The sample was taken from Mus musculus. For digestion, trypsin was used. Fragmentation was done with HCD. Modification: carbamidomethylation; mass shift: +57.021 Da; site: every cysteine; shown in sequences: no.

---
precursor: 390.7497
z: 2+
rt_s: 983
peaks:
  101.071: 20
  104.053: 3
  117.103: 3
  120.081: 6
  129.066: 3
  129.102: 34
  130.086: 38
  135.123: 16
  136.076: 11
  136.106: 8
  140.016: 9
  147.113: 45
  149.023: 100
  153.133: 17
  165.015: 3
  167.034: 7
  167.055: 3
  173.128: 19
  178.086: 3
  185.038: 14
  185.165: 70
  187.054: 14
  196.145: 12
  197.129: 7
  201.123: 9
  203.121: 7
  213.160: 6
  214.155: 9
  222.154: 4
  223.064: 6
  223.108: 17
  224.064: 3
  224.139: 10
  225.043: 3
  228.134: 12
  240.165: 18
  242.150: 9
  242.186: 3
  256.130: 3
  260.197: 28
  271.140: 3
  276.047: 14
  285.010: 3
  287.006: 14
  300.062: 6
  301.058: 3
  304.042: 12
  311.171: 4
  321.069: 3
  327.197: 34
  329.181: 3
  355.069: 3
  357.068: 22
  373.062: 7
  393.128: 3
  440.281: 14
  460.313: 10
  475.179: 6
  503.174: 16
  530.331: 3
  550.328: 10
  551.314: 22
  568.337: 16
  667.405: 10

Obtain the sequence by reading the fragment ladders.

Precursor record: m/z 390.7497 | charge 2+ | neutral mass 779.485 Da.

y series from the C-terminal end, starting value H2O + H+ (19.018):
y1 153.133: +134.115 = K(+6.02)
y2 240.165: +87.032 = S
y3 327.197: +87.032 = S
y4 440.281: +113.084 = L/I
y5 568.337: +128.056 = Q
y6 667.405: +99.068 = V
MH+ - last y ion: 113.09 = L/I

The matching peptide is LVQLSSK[Label:13C(6)]; 779.485 Da is its calculated mass. The steps do not tell L from I, so the letters chosen there are not shown by the ladders.

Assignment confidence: 0.99
Peak identities:
101.071 → imm. Q
135.123 → y1-H2O
136.106 → y1-NH3
153.133 → y1
185.165 → a2
213.160 → b2
222.154 → y2-H2O
240.165 → y2
311.171 → internal QLS-H2O
327.197 → y3
329.181 → internal QLS
440.281 → y4
550.328 → y5-H2O
551.314 → y5-NH3
568.337 → y5
667.405 → y6